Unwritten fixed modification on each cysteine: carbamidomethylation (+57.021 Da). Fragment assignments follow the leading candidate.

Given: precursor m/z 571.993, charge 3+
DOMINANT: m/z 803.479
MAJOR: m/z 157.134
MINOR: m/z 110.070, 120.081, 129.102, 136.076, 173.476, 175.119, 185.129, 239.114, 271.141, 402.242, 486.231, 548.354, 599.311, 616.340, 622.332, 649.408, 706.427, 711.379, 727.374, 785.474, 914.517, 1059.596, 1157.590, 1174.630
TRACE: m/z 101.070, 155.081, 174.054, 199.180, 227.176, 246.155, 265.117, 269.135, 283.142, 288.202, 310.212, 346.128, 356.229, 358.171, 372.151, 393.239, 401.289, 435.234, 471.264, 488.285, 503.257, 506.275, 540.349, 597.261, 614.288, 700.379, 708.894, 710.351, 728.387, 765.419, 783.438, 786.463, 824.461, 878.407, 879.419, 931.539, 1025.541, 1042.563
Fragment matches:
- y1, 175.119
- y2, 288.202
- y3, 401.289
- y4, 548.354
- y5, 649.408
- y6, 706.427
- y7, 803.479
- y7++, 402.242
- y8, 931.539
- y9, 1059.596
- y10, 1174.630
- y11++, 708.894
- y12++, 765.419
- b2, 185.129
- b4, 540.349
- b6, 783.438
- y7-H2O, 785.474
- y7-NH3, 786.463
- y7-H2O++, 393.239
- y8-NH3, 914.517
- y9-NH3, 1042.563
- y10-NH3, 1157.590
- y11-NH3++, 700.379
- a2, 157.134
- internal-PG, 155.081
- internal-LL-CO, 199.180
- internal-LL, 227.176
- internal-QPG, 283.142
- internal-LK(gg), 356.229
- internal-K(gg)D, 358.171
- internal-DQQ, 372.151
- internal-K(gg)DQ, 486.231
- internal-LK(gg)DQ, 599.311
- internal-K(gg)DQQ, 614.288
- immonium Q, 101.070
- immonium F, 120.081
Best hit: ALLK(gg)DQQPGTFLLR
Est. probability: 0.99
Molecular formula: C77H128N22O22; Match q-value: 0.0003; Protein: Signal transducer and activator of transcription 1 (Stat1, P42225); Location: 589-602; Taxon: Mus musculus; Observed mass: 1712.957 Da; Order not shown by the fragments: A1-L2

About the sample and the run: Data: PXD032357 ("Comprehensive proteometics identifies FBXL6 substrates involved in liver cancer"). Biological source: Mus musculus. Recorded for this sample: material: liver tissue; health: normal tissue. Protease used: trypsin. Spectra from Orbitrap Fusion, fragmentation method HCD.